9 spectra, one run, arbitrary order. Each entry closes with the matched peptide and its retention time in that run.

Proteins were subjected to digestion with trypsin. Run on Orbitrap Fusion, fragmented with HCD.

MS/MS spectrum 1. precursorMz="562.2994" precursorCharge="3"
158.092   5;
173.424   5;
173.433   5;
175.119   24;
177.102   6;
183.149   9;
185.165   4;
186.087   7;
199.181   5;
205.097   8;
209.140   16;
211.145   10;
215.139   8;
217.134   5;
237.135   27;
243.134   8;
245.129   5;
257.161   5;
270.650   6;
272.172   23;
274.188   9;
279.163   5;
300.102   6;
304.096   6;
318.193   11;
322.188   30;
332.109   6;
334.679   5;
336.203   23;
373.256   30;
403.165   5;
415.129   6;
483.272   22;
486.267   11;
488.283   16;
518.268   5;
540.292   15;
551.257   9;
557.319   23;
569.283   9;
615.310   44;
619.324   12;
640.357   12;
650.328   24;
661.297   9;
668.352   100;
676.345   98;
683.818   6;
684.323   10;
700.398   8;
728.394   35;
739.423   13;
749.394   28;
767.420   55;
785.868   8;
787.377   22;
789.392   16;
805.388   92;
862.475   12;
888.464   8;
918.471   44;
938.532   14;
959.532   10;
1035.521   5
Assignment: HVVFGQVIEGMDVVR (0.99)
Assignments:
158.092   5 <y1-NH3>;
173.424   5 <?>;
173.433   5 <?>;
175.119   24 <y1>;
177.102   6 <int(FG-CO)>;
183.149   9 <?>;
185.165   4 <?>;
186.087   7 <int(GQ)>;
199.181   5 <?>;
205.097   8 <int(FG)>;
209.140   16 <a2>;
211.145   10 <?>;
215.139   8 <int(IE-CO)>;
217.134   5 <?>;
237.135   27 <b2>;
243.134   8 <int(IE)>;
245.129   5 <?>;
257.161   5 <y2-NH3>;
270.650   6 <b5^2>;
272.172   23 <?>;
274.188   9 <y2>;
279.163   5 <?>;
300.102   6 <?>;
304.096   6 <int(GMD)>;
318.193   11 <b3-H2O>;
322.188   30 <?>;
332.109   6 <?>;
334.679   5 <b6^2>;
336.203   23 <b3>;
373.256   30 <y3>;
403.165   5 <int(GMDV)>;
415.129   6 <?>;
483.272   22 <b4>;
486.267   11 <?>;
488.283   16 <y4>;
518.268   5 <?>;
540.292   15 <b5>;
551.257   9 <?>;
557.319   23 <?>;
569.283   9 <?>;
615.310   44 <?>;
619.324   12 <y5>;
640.357   12 <a6>;
650.328   24 <?>;
661.297   9 <?>;
668.352   100 <b6>;
676.345   98 <y6>;
683.818   6 <?>;
684.323   10 <?>;
700.398   8 <?>;
728.394   35 <?>;
739.423   13 <a7>;
749.394   28 <?>;
767.420   55 <b7>;
785.868   8 <?>;
787.377   22 <y7-H2O>;
789.392   16 <?>;
805.388   92 <y7>;
862.475   12 <?>;
888.464   8 <?>;
918.471   44 <y8>;
938.532   14 <?>;
959.532   10 <?>;
1035.521   5 <?>
Retention time: 41.2 min

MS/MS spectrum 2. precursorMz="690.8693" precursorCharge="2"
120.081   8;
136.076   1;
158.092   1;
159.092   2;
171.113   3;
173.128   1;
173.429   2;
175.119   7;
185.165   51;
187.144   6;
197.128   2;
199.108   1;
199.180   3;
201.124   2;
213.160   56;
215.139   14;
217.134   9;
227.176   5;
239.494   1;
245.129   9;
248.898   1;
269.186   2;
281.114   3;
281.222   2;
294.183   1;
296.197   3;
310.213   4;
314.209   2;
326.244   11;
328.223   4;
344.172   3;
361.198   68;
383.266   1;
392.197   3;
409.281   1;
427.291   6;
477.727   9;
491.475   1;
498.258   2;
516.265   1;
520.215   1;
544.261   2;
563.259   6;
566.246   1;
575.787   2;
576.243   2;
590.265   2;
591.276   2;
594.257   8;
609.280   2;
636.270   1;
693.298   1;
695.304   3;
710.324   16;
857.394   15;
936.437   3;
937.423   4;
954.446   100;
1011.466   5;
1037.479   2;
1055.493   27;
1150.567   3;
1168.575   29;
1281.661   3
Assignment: VLLTPFFSDWR (0.99)
Assignments:
120.081   8 <immonium F>;
136.076   1 <?>;
158.092   1 <y1-NH3>;
159.092   2 <immonium W>;
171.113   3 <int(TP-CO)>;
173.128   1 <?>;
173.429   2 <?>;
175.119   7 <y1>;
185.165   51 <a2>;
187.144   6 <int(LT-CO)>;
197.128   2 <int(LT-H2O)>;
199.108   1 <int(TP)>;
199.180   3 <int(LL-CO)>;
201.124   2 <?>;
213.160   56 <b2>;
215.139   14 <int(LT)>;
217.134   9 <int(PF-CO)>;
227.176   5 <int(LL)>;
239.494   1 <?>;
245.129   9 <int(PF)>;
248.898   1 <?>;
269.186   2 <?>;
281.114   3 <?>;
281.222   2 <?>;
294.183   1 <?>;
296.197   3 <?>;
310.213   4 <int(LLT-H2O)>;
314.209   2 <?>;
326.244   11 <b3>;
328.223   4 <int(LLT)>;
344.172   3 <y2-NH3>;
361.198   68 <y2>;
383.266   1 <?>;
392.197   3 <int(PFF)>;
409.281   1 <b4-H2O>;
427.291   6 <b4>;
477.727   9 <y7^2>;
491.475   1 <?>;
498.258   2 <?>;
516.265   1 <?>;
520.215   1 <?>;
544.261   2 <?>;
563.259   6 <y4>;
566.246   1 <?>;
575.787   2 <y9-H2O^2>;
576.243   2 <?>;
590.265   2 <?>;
591.276   2 <?>;
594.257   8 <int(PFFSD)>;
609.280   2 <?>;
636.270   1 <?>;
693.298   1 <y5-NH3>;
695.304   3 <?>;
710.324   16 <y5>;
857.394   15 <y6>;
936.437   3 <y7-H2O>;
937.423   4 <y7-NH3>;
954.446   100 <y7>;
1011.466   5 <?>;
1037.479   2 <y8-H2O>;
1055.493   27 <y8>;
1150.567   3 <y9-H2O>;
1168.575   29 <y9>;
1281.661   3 <y10>
Retention time: 49.2 min

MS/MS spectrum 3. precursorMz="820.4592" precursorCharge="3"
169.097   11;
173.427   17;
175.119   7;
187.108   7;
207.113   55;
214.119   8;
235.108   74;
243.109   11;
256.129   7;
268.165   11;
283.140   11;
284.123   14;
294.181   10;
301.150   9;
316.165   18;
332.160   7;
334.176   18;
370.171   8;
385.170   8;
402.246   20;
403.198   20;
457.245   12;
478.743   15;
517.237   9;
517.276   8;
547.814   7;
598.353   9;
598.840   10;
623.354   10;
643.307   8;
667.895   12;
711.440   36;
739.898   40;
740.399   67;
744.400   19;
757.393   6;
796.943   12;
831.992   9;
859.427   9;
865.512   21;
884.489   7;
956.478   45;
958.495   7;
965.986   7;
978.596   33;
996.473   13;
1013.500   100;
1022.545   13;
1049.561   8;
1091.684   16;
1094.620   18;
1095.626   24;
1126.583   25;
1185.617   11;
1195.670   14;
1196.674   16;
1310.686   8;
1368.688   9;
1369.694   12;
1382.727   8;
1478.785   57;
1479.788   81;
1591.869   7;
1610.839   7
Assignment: KLQDILPGIINQLGPDNLDNLR (0.99)
Assignments:
169.097   11 <?>;
173.427   17 <?>;
175.119   7 <y1>;
187.108   7 <?>;
207.113   55 <?>;
214.119   8 <?>;
235.108   74 <?>;
243.109   11 <?>;
256.129   7 <?>;
268.165   11 <int(LPG)>;
283.140   11 <?>;
284.123   14 <?>;
294.181   10 <?>;
301.150   9 <?>;
316.165   18 <?>;
332.160   7 <?>;
334.176   18 <?>;
370.171   8 <?>;
385.170   8 <?>;
402.246   20 <y3>;
403.198   20 <?>;
457.245   12 <?>;
478.743   15 <y8^2>;
517.237   9 <?>;
517.276   8 <y4>;
547.814   7 <?>;
598.353   9 <b5>;
598.840   10 <?>;
623.354   10 <int(PGIINQ)>;
643.307   8 <?>;
667.895   12 <?>;
711.440   36 <b6>;
739.898   40 <?>;
740.399   67 <?>;
744.400   19 <y6>;
757.393   6 <?>;
796.943   12 <?>;
831.992   9 <?>;
859.427   9 <y7>;
865.512   21 <b8>;
884.489   7 <?>;
956.478   45 <y8>;
958.495   7 <?>;
965.986   7 <?>;
978.596   33 <b9>;
996.473   13 <y9-NH3>;
1013.500   100 <y9>;
1022.545   13 <?>;
1049.561   8 <?>;
1091.684   16 <b10>;
1094.620   18 <?>;
1095.626   24 <?>;
1126.583   25 <y10>;
1185.617   11 <?>;
1195.670   14 <?>;
1196.674   16 <?>;
1310.686   8 <?>;
1368.688   9 <y12>;
1369.694   12 <y12 iso1>;
1382.727   8 <?>;
1478.785   57 <?>;
1479.788   81 <?>;
1591.869   7 <?>;
1610.839   7 <?>
Another precursor seems to contribute: YAVNSVSFIPADTPLKLADYFK, 3+, precursor 820.43. Ions: 235.11 b2, 294.18 y2, 334.18 b3, 457.25 y3, 643.31 y5, 884.49 y7, 1094.62 y9, 1195.67 y10, 1478.79 y13, 1591.87 y14
Retention time: 47.7 min

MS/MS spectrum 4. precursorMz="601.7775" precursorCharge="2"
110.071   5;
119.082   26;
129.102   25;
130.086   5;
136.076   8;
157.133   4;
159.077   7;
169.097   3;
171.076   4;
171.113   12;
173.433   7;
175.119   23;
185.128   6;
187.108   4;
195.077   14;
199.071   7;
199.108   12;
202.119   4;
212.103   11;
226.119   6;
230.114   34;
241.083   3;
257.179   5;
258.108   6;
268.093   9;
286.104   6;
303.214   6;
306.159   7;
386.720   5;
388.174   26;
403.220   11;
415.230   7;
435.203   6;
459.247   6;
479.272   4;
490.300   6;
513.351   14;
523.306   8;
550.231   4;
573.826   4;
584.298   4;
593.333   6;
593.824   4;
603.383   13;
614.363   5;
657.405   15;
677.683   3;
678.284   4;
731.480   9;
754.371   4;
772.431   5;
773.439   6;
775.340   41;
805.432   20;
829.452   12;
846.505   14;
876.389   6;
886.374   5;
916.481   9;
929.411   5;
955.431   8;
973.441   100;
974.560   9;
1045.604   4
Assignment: TQPTPQDEMR (0.99)
Assignments:
110.071   5 <?>;
119.082   26 <?>;
129.102   25 <?>;
130.086   5 <?>;
136.076   8 <?>;
157.133   4 <?>;
159.077   7 <?>;
169.097   3 <?>;
171.076   4 <?>;
171.113   12 <int(PT-CO)>;
173.433   7 <?>;
175.119   23 <y1>;
185.128   6 <?>;
187.108   4 <?>;
195.077   14 <?>;
199.071   7 <?>;
199.108   12 <int(PT)>;
202.119   4 <a2>;
212.103   11 <b2-H2O>;
226.119   6 <int(QP)>;
230.114   34 <b2>;
241.083   3 <?>;
257.179   5 <?>;
258.108   6 <?>;
268.093   9 <?>;
286.104   6 <?>;
303.214   6 <?>;
306.159   7 <y2>;
386.720   5 <?>;
388.174   26 <y6^2>;
403.220   11 <?>;
415.230   7 <?>;
435.203   6 <y3>;
459.247   6 <?>;
479.272   4 <?>;
490.300   6 <?>;
513.351   14 <?>;
523.306   8 <?>;
550.231   4 <y4>;
573.826   4 <?>;
584.298   4 <?>;
593.333   6 <?>;
593.824   4 <?>;
603.383   13 <?>;
614.363   5 <?>;
657.405   15 <?>;
677.683   3 <?>;
678.284   4 <y5>;
731.480   9 <?>;
754.371   4 <?>;
772.431   5 <?>;
773.439   6 <?>;
775.340   41 <y6>;
805.432   20 <?>;
829.452   12 <?>;
846.505   14 <?>;
876.389   6 <y7>;
886.374   5 <?>;
916.481   9 <?>;
929.411   5 <?>;
955.431   8 <y8-H2O>;
973.441   100 <y8>;
974.560   9 <?>;
1045.604   4 <?>
Retention time: 28.8 min

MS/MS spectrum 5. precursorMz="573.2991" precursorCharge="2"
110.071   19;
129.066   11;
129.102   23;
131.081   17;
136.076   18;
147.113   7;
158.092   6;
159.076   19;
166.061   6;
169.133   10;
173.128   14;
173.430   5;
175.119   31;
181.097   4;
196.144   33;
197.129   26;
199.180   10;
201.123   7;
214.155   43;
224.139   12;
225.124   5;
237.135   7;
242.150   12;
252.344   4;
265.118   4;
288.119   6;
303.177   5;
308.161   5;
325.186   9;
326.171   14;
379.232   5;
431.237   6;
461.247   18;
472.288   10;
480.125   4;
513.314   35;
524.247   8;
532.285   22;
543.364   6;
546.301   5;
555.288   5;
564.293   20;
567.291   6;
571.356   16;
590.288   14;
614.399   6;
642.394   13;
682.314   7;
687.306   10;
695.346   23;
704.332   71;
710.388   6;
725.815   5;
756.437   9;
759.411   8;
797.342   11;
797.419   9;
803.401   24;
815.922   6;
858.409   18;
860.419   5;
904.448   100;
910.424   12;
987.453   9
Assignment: QITVNEAQSR (0.99)
Assignments:
110.071   19 <?>;
129.066   11 <?>;
129.102   23 <?>;
131.081   17 <?>;
136.076   18 <?>;
147.113   7 <?>;
158.092   6 <y1-NH3>;
159.076   19 <?>;
166.061   6 <?>;
169.133   10 <?>;
173.128   14 <int(TV-CO)>;
173.430   5 <?>;
175.119   31 <y1>;
181.097   4 <?>;
196.144   33 <?>;
197.129   26 <?>;
199.180   10 <?>;
201.123   7 <int(TV)>;
214.155   43 <a2>;
224.139   12 <b2-H2O>;
225.124   5 <b2-NH3>;
237.135   7 <?>;
242.150   12 <b2>;
252.344   4 <?>;
265.118   4 <?>;
288.119   6 <?>;
303.177   5 <?>;
308.161   5 <?>;
325.186   9 <b3-H2O>;
326.171   14 <b3-NH3>;
379.232   5 <?>;
431.237   6 <?>;
461.247   18 <y4>;
472.288   10 <?>;
480.125   4 <?>;
513.314   35 <?>;
524.247   8 <?>;
532.285   22 <?>;
543.364   6 <?>;
546.301   5 <?>;
555.288   5 <?>;
564.293   20 <precursor-H2O^2>;
567.291   6 <?>;
571.356   16 <?>;
590.288   14 <y5>;
614.399   6 <?>;
642.394   13 <?>;
682.314   7 <?>;
687.306   10 <y6-NH3>;
695.346   23 <?>;
704.332   71 <y6>;
710.388   6 <?>;
725.815   5 <?>;
756.437   9 <?>;
759.411   8 <?>;
797.342   11 <?>;
797.419   9 <?>;
803.401   24 <y7>;
815.922   6 <?>;
858.409   18 <?>;
860.419   5 <?>;
904.448   100 <y8>;
910.424   12 <?>;
987.453   9 <?>
Retention time: 28.8 min

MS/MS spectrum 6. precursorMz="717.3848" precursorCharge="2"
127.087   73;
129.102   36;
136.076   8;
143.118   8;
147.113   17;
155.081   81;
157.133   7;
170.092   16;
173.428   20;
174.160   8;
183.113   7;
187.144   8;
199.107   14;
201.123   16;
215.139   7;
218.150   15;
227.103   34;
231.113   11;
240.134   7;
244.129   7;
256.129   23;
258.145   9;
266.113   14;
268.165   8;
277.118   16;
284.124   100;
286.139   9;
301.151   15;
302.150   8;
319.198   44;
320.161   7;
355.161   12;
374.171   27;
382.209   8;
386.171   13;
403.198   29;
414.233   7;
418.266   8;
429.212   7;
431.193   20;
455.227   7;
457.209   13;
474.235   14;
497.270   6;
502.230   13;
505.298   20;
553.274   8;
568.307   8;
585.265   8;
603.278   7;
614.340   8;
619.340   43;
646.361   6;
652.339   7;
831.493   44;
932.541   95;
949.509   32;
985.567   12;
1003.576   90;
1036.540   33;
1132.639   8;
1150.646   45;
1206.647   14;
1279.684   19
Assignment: GPEFATIVNSVTAK (0.99)
Assignments:
127.087   73 <a2>;
129.102   36 <y1-H2O>;
136.076   8 <?>;
143.118   8 <?>;
147.113   17 <y1>;
155.081   81 <b2>;
157.133   7 <?>;
170.092   16 <?>;
173.428   20 <?>;
174.160   8 <?>;
183.113   7 <?>;
187.144   8 <int(TI-CO)>;
199.107   14 <int(PE-CO)>;
201.123   16 <y2-NH3>;
215.139   7 <int(TI)>;
218.150   15 <y2>;
227.103   34 <int(PE)>;
231.113   11 <?>;
240.134   7 <?>;
244.129   7 <?>;
256.129   23 <a3>;
258.145   9 <?>;
266.113   14 <b3-H2O>;
268.165   8 <?>;
277.118   16 <int(EF)>;
284.124   100 <b3>;
286.139   9 <?>;
301.151   15 <int(VNS)>;
302.150   8 <int(FAT-H2O)>;
319.198   44 <y3>;
320.161   7 <int(FAT)>;
355.161   12 <?>;
374.171   27 <int(PEF)>;
382.209   8 <?>;
386.171   13 <?>;
403.198   29 <a4>;
414.233   7 <int(IVNS)>;
418.266   8 <y4>;
429.212   7 <?>;
431.193   20 <b4>;
455.227   7 <?>;
457.209   13 <?>;
474.235   14 <a5>;
497.270   6 <?>;
502.230   13 <b5>;
505.298   20 <y5>;
553.274   8 <?>;
568.307   8 <?>;
585.265   8 <b6-H2O>;
603.278   7 <b6>;
614.340   8 <?>;
619.340   43 <y6>;
646.361   6 <?>;
652.339   7 <?>;
831.493   44 <y8>;
932.541   95 <y9>;
949.509   32 <?>;
985.567   12 <y10-H2O>;
1003.576   90 <y10>;
1036.540   33 <?>;
1132.639   8 <y11-H2O>;
1150.646   45 <y11>;
1206.647   14 <?>;
1279.684   19 <y12>
Retention time: 41.0 min

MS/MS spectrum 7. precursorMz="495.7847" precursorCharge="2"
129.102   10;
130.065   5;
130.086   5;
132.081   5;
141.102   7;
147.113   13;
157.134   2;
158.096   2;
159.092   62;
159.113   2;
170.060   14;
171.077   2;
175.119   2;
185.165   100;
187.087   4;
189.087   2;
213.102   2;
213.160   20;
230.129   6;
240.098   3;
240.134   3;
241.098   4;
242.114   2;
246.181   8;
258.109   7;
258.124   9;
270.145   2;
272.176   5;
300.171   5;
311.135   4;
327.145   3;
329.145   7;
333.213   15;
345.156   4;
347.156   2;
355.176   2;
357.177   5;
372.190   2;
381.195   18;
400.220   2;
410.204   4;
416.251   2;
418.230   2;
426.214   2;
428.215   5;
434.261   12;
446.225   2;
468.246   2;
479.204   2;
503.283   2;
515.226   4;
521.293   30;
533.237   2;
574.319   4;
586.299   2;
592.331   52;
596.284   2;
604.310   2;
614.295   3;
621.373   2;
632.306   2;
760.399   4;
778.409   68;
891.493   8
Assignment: VLWASTSVK (0.99)
Assignments:
129.102   10 <y1-H2O>;
130.065   5 <?>;
130.086   5 <y1-NH3>;
132.081   5 <?>;
141.102   7 <?>;
147.113   13 <y1>;
157.134   2 <?>;
158.096   2 <?>;
159.092   62 <immonium W>;
159.113   2 <?>;
170.060   14 <?>;
171.077   2 <int(ST-H2O)>;
175.119   2 <?>;
185.165   100 <a2>;
187.087   4 <?>;
189.087   2 <int(ST)>;
213.102   2 <?>;
213.160   20 <b2>;
230.129   6 <int(WA-CO)>;
240.098   3 <?>;
240.134   3 <?>;
241.098   4 <?>;
242.114   2 <?>;
246.181   8 <y2>;
258.109   7 <?>;
258.124   9 <int(WA)>;
270.145   2 <?>;
272.176   5 <int(LW-CO)>;
300.171   5 <int(LW)>;
311.135   4 <?>;
327.145   3 <int(WAS-H2O)>;
329.145   7 <?>;
333.213   15 <y3>;
345.156   4 <int(WAS)>;
347.156   2 <int(ASTS)>;
355.176   2 <?>;
357.177   5 <?>;
372.190   2 <?>;
381.195   18 <y7-NH3^2>;
400.220   2 <?>;
410.204   4 <?>;
416.251   2 <y4-H2O>;
418.230   2 <?>;
426.214   2 <?>;
428.215   5 <?>;
434.261   12 <y4>;
446.225   2 <?>;
468.246   2 <?>;
479.204   2 <?>;
503.283   2 <y5-H2O>;
515.226   4 <?>;
521.293   30 <y5>;
533.237   2 <?>;
574.319   4 <y6-H2O>;
586.299   2 <?>;
592.331   52 <y6>;
596.284   2 <?>;
604.310   2 <?>;
614.295   3 <?>;
621.373   2 <?>;
632.306   2 <?>;
760.399   4 <y7-H2O>;
778.409   68 <y7>;
891.493   8 <y8>
Retention time: 33.8 min

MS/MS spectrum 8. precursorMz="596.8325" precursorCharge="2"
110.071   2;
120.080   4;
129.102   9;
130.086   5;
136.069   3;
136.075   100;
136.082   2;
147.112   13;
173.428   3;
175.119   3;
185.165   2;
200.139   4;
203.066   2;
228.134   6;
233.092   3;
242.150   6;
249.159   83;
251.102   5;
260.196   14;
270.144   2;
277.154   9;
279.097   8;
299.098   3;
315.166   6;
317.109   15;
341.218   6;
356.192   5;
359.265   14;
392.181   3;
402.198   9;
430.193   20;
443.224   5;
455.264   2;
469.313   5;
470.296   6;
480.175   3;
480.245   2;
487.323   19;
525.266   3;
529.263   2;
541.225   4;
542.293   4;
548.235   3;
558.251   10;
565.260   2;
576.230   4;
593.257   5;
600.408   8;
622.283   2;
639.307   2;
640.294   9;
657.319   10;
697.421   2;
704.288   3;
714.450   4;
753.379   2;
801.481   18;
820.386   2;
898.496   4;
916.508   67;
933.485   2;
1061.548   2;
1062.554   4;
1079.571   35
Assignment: IYDSNIQVLK (0.99)
Assignments:
110.071   2 <?>;
120.080   4 <?>;
129.102   9 <y1-H2O>;
130.086   5 <y1-NH3>;
136.069   3 <?>;
136.075   100 <immonium Y>;
136.082   2 <?>;
147.112   13 <y1>;
173.428   3 <?>;
175.119   3 <?>;
185.165   2 <?>;
200.139   4 <int(NI-CO)>;
203.066   2 <int(DS)>;
228.134   6 <int(NI)>;
233.092   3 <?>;
242.150   6 <int(IQ)>;
249.159   83 <a2>;
251.102   5 <int(YD-CO)>;
260.196   14 <y2>;
270.144   2 <?>;
277.154   9 <b2>;
279.097   8 <int(YD)>;
299.098   3 <int(DSN-H2O)>;
315.166   6 <int(SNI)>;
317.109   15 <int(DSN)>;
341.218   6 <int(IQV)>;
356.192   5 <int(NIQ)>;
359.265   14 <y3>;
392.181   3 <b3>;
402.198   9 <?>;
430.193   20 <int(DSNI)>;
443.224   5 <int(SNIQ)>;
455.264   2 <int(NIQV)>;
469.313   5 <y4-H2O>;
470.296   6 <y4-NH3>;
480.175   3 <int(YDSN)>;
480.245   2 <?>;
487.323   19 <y4>;
525.266   3 <?>;
529.263   2 <?>;
541.225   4 <?>;
542.293   4 <?>;
548.235   3 <?>;
558.251   10 <?>;
565.260   2 <a5>;
576.230   4 <b5-NH3>;
593.257   5 <b5>;
600.408   8 <y5>;
622.283   2 <?>;
639.307   2 <?>;
640.294   9 <?>;
657.319   10 <?>;
697.421   2 <y6-NH3>;
704.288   3 <?>;
714.450   4 <y6>;
753.379   2 <?>;
801.481   18 <y7>;
820.386   2 <?>;
898.496   4 <y8-H2O>;
916.508   67 <y8>;
933.485   2 <?>;
1061.548   2 <?>;
1062.554   4 <y9-NH3>;
1079.571   35 <y9>
Retention time: 34.7 min

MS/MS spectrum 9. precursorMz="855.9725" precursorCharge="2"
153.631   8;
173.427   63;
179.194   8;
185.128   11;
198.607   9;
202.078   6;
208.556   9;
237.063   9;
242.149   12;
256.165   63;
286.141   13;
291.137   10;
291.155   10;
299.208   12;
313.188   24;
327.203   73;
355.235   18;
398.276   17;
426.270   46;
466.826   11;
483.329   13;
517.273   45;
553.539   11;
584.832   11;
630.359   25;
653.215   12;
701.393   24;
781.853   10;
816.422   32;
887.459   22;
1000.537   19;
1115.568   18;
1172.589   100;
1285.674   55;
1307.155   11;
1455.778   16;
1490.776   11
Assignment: AAIAVLGDLADALGQNAK (0.99)
Assignments:
153.631   8 <?>;
173.427   63 <?>;
179.194   8 <?>;
185.128   11 <int(AI)>;
198.607   9 <?>;
202.078   6 <?>;
208.556   9 <?>;
237.063   9 <?>;
242.149   12 <int(ALG)>;
256.165   63 <b3>;
286.141   13 <int(LGD)>;
291.137   10 <?>;
291.155   10 <?>;
299.208   12 <a4>;
313.188   24 <?>;
327.203   73 <b4>;
355.235   18 <int(AIAV)>;
398.276   17 <a5>;
426.270   46 <b5>;
466.826   11 <?>;
483.329   13 <?>;
517.273   45 <y5>;
553.539   11 <?>;
584.832   11 <?>;
630.359   25 <y6>;
653.215   12 <?>;
701.393   24 <y7>;
781.853   10 <?>;
816.422   32 <y8>;
887.459   22 <y9>;
1000.537   19 <y10>;
1115.568   18 <y11>;
1172.589   100 <y12>;
1285.674   55 <y13>;
1307.155   11 <?>;
1455.778   16 <y15>;
1490.776   11 <?>
Retention time: 47.8 min